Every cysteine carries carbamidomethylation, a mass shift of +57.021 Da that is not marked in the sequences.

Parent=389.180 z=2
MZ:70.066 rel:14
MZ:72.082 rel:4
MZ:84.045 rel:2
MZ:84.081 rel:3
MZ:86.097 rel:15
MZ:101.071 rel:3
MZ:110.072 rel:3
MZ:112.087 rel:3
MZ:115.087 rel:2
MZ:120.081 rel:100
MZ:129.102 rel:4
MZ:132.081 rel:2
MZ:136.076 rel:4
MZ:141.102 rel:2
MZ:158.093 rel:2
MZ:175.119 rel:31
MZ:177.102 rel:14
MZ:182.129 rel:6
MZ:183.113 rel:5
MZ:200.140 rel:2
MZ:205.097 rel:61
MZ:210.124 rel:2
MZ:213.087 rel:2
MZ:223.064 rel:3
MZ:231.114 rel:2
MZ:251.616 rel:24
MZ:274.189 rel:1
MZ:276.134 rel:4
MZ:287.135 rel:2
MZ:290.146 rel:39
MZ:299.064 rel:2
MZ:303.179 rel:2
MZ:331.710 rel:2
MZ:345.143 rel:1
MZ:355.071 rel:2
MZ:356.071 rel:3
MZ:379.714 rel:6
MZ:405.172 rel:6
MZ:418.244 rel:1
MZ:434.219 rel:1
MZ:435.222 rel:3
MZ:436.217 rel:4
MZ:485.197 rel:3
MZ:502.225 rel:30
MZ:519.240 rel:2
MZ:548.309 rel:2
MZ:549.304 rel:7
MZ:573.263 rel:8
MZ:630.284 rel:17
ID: FGAPDDR (99%)
Mods: none
Formula: C33H48N10O12
Monoisotopic mass: 776.3453 Da
Explained intensity: 78%
Bond coverage: 6 of 6
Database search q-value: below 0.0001
Precursor neutral mass: 776.345 Da
Order not shown by the fragments: none
Assignments: P immonium 70.066, R-NH3 immonium 112.087, F immonium 120.081, y1-NH3 158.093, y1 175.119, a2 177.102, b2 205.097, PD internal 213.087, y4 2+ 251.616, b3 276.134, y5 2+ 287.135, y2 290.146, y3 405.172, y4-NH3 485.197, y4 502.225, y5 573.263, y6 630.284

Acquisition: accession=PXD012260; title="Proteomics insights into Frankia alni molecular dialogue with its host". Organism of origin: Frankia alni ACN14a. The sample: strain: ACN14a. The protein sample was treated with trypsin for digestion. Instrument used: Q Exactive.